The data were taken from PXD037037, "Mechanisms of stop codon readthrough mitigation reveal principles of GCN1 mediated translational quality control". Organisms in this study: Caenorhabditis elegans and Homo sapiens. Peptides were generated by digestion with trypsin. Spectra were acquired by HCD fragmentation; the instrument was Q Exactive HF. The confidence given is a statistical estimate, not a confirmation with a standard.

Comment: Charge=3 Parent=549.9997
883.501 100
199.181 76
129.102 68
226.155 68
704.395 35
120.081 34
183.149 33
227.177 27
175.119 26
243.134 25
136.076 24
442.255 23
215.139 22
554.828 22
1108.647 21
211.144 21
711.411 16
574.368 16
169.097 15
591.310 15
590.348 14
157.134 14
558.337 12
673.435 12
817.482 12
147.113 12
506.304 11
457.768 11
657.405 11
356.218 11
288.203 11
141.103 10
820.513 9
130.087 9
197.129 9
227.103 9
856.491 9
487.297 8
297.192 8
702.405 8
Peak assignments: 175.12 = y1 +R, 288.20 = y2 +I, 487.30 = y4 +AQ, 558.34 = y5 +A, 657.41 = y6 +V, 883.50 = y8 +PE, 442.26 = y8++, 506.30 = y9++ +K, 1108.65 = y10 +P, 554.83 = y10++, 590.35 = y11++ +A, 711.41 = y13++ +EL, 227.18 = b2 +LL, 356.22 = b3 +E, 702.41 = y13-H2O++, 199.18 = a2, 141.10 = int. AP-CO, 169.10 = int. AP, 215.14 = int. LE-CO, 226.16 = int. PK, 227.10 = int. PE, 243.13 = int. LE, 297.19 = int. APK
Putative peptide: LLELAPKPEVAAQIR
Conf.: 99%
Cleavages seen: 11 of 14
Measured neutral mass: 1646.977 Da